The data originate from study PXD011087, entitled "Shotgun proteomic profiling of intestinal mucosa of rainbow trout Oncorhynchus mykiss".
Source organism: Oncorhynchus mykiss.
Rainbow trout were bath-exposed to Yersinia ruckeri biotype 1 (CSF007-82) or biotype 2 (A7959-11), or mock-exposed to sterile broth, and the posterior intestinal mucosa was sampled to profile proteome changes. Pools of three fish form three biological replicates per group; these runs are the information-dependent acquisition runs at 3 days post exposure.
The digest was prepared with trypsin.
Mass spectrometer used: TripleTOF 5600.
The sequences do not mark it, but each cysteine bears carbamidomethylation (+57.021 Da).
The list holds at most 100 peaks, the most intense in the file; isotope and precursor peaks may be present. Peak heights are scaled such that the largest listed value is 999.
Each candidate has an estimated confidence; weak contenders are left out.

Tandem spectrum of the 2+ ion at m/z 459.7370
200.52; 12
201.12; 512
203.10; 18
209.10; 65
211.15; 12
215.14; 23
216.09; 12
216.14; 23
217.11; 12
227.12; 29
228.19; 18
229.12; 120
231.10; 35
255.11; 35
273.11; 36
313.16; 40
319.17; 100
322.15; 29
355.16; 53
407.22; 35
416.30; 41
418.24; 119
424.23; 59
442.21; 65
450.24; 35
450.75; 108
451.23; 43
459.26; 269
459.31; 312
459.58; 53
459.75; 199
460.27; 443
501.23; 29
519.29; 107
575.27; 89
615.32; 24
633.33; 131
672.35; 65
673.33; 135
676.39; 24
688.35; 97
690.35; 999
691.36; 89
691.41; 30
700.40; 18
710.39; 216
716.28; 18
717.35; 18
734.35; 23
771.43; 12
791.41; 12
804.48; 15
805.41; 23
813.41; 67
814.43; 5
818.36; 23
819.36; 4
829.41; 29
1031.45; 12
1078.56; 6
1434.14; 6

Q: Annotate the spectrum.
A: 319.17 = y3; 418.24 = y4; 519.29 = y5; 633.33 = y6; 690.35 = y7; 229.12 = b2; 501.23 = b5; 615.32 = y6-H2O; 672.35 = y7-H2O; 673.33 = y7-NH3; 201.12 = a2; 451.23 = prec-NH3++; 691.36 = y7 isotope

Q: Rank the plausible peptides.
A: DIGNTVSGR
Probability correct: 0.99

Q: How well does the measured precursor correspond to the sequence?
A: Computed m/z 459.7356, giving +3.0 ppm error.

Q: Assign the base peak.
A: m/z 690.35: y7, the last 7 residues (GNTVSGR), charge 1+.